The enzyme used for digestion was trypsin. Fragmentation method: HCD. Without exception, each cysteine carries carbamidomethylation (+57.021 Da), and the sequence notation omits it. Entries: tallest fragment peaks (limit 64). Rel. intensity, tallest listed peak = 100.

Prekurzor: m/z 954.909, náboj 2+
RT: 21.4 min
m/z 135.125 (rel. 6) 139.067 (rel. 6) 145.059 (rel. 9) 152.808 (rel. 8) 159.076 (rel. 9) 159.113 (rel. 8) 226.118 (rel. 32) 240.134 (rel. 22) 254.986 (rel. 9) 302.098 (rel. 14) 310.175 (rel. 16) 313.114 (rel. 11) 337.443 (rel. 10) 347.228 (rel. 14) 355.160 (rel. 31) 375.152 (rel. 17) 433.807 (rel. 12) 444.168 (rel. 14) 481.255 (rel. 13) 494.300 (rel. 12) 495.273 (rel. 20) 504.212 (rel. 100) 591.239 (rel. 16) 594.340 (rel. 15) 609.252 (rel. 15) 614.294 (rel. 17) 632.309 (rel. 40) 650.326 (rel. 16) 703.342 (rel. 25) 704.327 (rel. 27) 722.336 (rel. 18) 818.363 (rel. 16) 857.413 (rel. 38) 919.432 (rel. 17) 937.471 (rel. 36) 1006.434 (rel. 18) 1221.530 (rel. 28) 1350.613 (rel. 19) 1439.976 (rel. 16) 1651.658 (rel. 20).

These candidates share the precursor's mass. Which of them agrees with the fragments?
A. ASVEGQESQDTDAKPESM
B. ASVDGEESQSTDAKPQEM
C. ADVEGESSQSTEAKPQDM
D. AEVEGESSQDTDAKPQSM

B
Looking at matched b and y ions, we get 2 for A, 9 for B, 4 for C and 0 for D.

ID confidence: 0.99
Annotated peaks:
ion	m/z
b2	159.076
int(PQ)	226.118
b3-H2O	240.134
int(DGE)	302.098
b4-H2O	355.160
int(STDA)	375.152
y4	504.212
y5-H2O	614.294
y5	632.309
y6	703.342
y7	818.363
y8	919.432
y9	1006.434
y11	1221.530
y15	1651.658